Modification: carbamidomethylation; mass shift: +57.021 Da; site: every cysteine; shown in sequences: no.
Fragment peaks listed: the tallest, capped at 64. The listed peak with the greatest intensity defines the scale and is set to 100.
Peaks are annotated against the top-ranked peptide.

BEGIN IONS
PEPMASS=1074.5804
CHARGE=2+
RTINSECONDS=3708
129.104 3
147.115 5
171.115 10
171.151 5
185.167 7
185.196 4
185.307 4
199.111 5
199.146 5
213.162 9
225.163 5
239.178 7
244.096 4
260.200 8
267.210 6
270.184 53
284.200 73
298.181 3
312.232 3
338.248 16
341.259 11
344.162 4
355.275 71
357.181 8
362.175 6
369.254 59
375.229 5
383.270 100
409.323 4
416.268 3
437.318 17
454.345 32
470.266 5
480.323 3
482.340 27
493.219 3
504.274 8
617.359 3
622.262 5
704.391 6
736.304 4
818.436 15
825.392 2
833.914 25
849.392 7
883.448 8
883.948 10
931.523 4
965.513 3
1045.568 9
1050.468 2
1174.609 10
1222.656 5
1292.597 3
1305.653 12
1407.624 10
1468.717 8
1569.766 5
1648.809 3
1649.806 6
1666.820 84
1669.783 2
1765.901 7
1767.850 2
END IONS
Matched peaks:
mz,ion
147.115,y1
260.200,y2
375.229,y3
504.274,y4
617.359,y5
704.391,y6
818.436,y7
931.523,y8
1045.568,y9
1174.609,y10
1305.653,y11
1468.717,y12
1569.766,y13
1666.820,y14
833.914,y14++
1765.901,y15
883.448,y15++
171.115,b2
284.200,b3
383.270,b4
482.340,b5
129.104,y1-H2O
1648.809,y14-H2O
1649.806,y14-NH3
355.275,a4
454.345,a5
171.151,int. VV-CO
185.167,int. LV-CO
199.111,int. PT
199.146,int. VV
213.162,int. LV
270.184,int. GLV
298.181,int. VPT
312.232,int. LVV
344.162,int. PTY-H2O
362.175,int. PTY
369.254,int. GLVV
493.219,int. PTYM
622.262,int. PTYME
736.304,int. PTYMEN
883.948,y15++ 13C
Suggested sequence: LGLVVPTYMENINSIEDLK (confidence 0.99)
Modified residues: none
Elemental formula: C96H158N22O31S
Calculated mass: 2147.1184 Da
Precursor error: +13.0 ppm
Share of listed intensity explained: 84%
Cleavages seen: 17 of 18
Observed mass: 2147.146 Da
Order taken from the database: L1-G2
Apparently also in the isolation window: NELLIDEVGTVTYIGDGIAR (2+), giving b2 244.096, b3 357.181, y4 416.268, b4 470.266, y9 965.513, y12 1222.656

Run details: Conditions of this sample: material: bacterial cells; medium: meat simulation medium; time: exponential growth phase. The proteins underwent trypsin digestion. Data were collected with HCD fragmentation on Q Exactive HF-X.